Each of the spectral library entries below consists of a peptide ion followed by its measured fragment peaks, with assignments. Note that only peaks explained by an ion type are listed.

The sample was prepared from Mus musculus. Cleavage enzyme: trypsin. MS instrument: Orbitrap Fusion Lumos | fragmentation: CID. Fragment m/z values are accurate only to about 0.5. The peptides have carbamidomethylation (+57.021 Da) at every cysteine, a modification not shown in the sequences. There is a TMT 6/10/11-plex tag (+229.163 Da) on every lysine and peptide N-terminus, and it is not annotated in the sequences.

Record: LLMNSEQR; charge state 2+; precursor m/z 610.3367
286.13 11 y2-NH3
303.16 56 y2
315.26 13 a1
343.26 19 b1
456.26 21 b2
587.50 33 b3
601.52 43 precursor-H2O 2+
633.33 11 y5
701.47 19 b4
764.40 24 y6
788.43 15 b5
877.41 39 y7
878.34 12 y7 isotope
917.54 100 b6
918.55 25 b6 isotope
1045.56 21 b7
ID confidence: 0.99

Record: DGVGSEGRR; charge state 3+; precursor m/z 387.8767
175.13 25 y1
194.67 65 y3 2+
259.18 8 y4 2+
302.80 10 y5 2+
331.22 13 y2
345.21 41 b1
370.25 14 y3-H2O
371.22 24 y3-NH3
378.85 12 b6-H2O 2+
381.99 52 precursor-H2O 3+
402.22 28 b2
409.33 100 y8 2+
473.29 7 a3
494.20 47 b8 2+
500.26 14 y4-NH3
501.31 32 b3
558.32 22 b4
587.33 5 y5-NH3
627.33 6 b5-H2O
645.35 12 b5
774.41 22 b6
ID confidence: 0.99

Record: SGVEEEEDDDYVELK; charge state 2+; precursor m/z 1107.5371
376.36 33 y1
489.36 33 y2
602.40 20 b4
618.36 14 y3
731.53 18 b5
860.45 22 b6
880.61 76 y5
881.44 13 y5 isotope
978.54 12 y6-NH3
989.43 22 b7
995.62 53 y6
1092.59 12 y7-H2O
1219.55 55 b9
1220.65 12 b9 isotope
1225.67 25 y8
1334.57 100 b10
1335.63 20 b10 isotope
1354.65 27 y9
1483.72 22 y10
1497.71 17 b11
1596.73 30 b12
1612.79 17 y11
1725.77 31 b13
1741.81 20 y12
1838.81 22 b14
ID confidence: 0.99

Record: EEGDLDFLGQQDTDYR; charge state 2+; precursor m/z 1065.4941
338.15 42 y2
488.26 13 b2
554.32 18 y4
660.35 65 b4
773.39 11 b5
888.41 99 b6
889.40 12 b6 isotope
982.45 26 y8
1007.61 10 a7
1035.43 35 b7
1095.54 15 y9
1148.61 32 b8
1205.70 14 b9
1242.63 100 y10
1243.55 21 y10 isotope
1333.65 13 b10
1357.62 10 y11
1461.76 8 b11
1470.73 63 y12
1471.67 17 y12 isotope
1576.77 46 b12
1577.82 14 b12 isotope
1642.78 20 y14
1771.77 9 y15
1774.85 8 b14-H2O
1792.84 95 b14
1793.83 28 b14 isotope
ID confidence: 0.99